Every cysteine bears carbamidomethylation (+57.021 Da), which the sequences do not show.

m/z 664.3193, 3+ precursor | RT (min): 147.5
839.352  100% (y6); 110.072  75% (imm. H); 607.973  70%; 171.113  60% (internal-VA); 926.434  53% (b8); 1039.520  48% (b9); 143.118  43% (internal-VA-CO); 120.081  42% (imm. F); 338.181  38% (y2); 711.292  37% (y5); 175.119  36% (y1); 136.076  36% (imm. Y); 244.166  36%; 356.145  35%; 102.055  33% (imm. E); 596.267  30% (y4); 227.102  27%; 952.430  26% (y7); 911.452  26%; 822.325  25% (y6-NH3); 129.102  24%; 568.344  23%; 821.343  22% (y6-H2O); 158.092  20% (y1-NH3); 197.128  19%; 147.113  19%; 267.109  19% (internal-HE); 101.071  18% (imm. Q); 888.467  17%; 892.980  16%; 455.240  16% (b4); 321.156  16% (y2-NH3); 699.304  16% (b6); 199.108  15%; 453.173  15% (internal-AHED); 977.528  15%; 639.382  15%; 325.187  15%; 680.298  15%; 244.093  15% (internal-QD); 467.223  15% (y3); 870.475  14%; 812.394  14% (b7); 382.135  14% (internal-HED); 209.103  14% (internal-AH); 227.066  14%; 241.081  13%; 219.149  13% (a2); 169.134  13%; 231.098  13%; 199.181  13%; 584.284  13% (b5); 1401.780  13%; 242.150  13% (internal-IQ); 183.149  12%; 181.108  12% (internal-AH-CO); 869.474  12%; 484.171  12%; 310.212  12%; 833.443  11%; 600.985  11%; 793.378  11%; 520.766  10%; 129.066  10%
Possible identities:
* FVAHEDLNLIQDEEYR - 0.99
Mods: none
Monoisotopic mass: 1989.9432 Da
Organism: Brugia malayi
Measured neutral mass: 1989.936 Da
Termini: one end was not made by the enzyme
Residues the ladder does not order: F1-H4

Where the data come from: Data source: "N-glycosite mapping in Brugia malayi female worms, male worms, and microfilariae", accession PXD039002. The sample derives from Brugia malayi. Sample details: material: whole worms; time: adult male; treatment: PNGase F deglycosylation in 18O water; extract: total tryptic peptides (no enrichment). Digestion enzyme: trypsin. The peptides were measured on Q Exactive.